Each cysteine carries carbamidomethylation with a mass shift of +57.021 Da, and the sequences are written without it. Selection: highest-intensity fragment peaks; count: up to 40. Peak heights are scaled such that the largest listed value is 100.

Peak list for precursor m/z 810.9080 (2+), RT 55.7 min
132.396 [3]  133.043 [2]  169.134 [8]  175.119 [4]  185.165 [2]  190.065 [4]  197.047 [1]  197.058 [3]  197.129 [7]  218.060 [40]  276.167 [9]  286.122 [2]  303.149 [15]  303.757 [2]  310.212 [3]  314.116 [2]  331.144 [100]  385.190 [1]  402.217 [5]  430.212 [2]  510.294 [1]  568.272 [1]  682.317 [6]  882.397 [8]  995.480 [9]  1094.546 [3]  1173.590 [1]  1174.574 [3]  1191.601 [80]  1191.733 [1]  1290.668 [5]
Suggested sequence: CGLVPVLAENYETR
Est. probability: 0.99
Runners-up: n/a
PTMs: only the fixed ones
Share of listed intensity explained: 95%
Bonds covered: 10 of 13
Residues whose order the peaks leave open: C1-G2, A8-E9, Y11-E12
Peak annotations:
m/z 331.144: b3
m/z 1191.601: y10
m/z 218.060: b2
m/z 303.149: a3
m/z 276.167: y2
m/z 995.480: y8
m/z 882.397: y7
m/z 169.134: internal VP-CO
m/z 197.129: internal VP
m/z 682.317: y5
m/z 1290.668: y11
m/z 402.217: a4
m/z 175.119: y1
m/z 190.065: a2
m/z 310.212: internal LVP
m/z 1174.574: y10-NH3
m/z 1094.546: y9
m/z 430.212: b4
m/z 133.043: a1
m/z 1173.590: y10-H2O
m/z 568.272: y4
m/z 510.294: internal PVLAE

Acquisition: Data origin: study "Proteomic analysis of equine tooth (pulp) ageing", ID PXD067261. Species of origin: Equus caballus. Sample details: material: dental pulp of cheek tooth; extract: guanidine hydrochloride extract. Enzyme: trypsin. Analysis was carried out on Q Exactive HF.